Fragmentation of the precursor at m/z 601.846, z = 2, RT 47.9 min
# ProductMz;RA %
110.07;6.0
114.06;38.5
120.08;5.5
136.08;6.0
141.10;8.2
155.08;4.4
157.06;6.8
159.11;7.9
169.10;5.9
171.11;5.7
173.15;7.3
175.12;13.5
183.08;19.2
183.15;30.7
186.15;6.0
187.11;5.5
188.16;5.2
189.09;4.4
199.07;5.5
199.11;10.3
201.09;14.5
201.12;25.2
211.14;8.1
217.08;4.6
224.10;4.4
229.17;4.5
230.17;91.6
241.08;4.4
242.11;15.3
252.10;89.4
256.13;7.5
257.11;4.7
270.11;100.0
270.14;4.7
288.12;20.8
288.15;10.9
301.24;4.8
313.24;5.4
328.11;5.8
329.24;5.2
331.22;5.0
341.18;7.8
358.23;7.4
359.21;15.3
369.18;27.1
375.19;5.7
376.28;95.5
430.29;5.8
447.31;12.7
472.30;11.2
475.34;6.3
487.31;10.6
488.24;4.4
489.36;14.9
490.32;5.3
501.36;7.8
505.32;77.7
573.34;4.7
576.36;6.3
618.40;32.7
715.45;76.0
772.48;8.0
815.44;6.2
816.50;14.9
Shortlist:
1) (ac)-ASSVTPIEK(tmt), 0.99
PTMs: acetylation on the N-terminus and a TMT 6/10/11-plex tag on K9
Elemental formula: C50[13C]4H92N11[15N]O18
Share of listed intensity explained: 68%
Cleavages seen: 8 of 8
Source protein: Peptide-methionine (R)-S-oxide reductase (KIW84_014995, A0A9D5H0B9)
Protein positions: 2-10
Species: Pisum sativum
Observed mass: 1201.677 Da
Residues the ladder does not order: none
What each peak is: 270.11 = b3-H2O, 376.28 = y1, 230.17 = intact tag, 505.32 = y2, 715.45 = y4, 114.06 = b1, 618.40 = y3, 183.15 = PI-CO internal, 369.18 = b4-H2O, 201.12 = VT internal, 288.12 = b3, 183.08 = b2-H2O, 816.50 = y5, 201.09 = b2, 288.15 = SVT internal, 487.31 = y2-H2O, 199.11 = TP internal, 211.14 = PI internal, 159.11 = SV-CO internal, 358.23 = y4++, 169.10 = SV-H2O internal, 375.19 = SSVT internal, 171.11 = TP-CO internal, 187.11 = SV internal, 270.14 = SVT-H2O internal, 488.24 = b5

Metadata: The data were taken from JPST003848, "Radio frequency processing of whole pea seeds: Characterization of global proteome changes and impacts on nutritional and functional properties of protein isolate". The sample derives from Lathyrus oleraceus subsp. oleraceus. Experimental condition: material: seed protein isolate. Proteins were cut into peptides with trypsin. The instrument in this experiment was Q Exactive; ions were fragmented by HCD.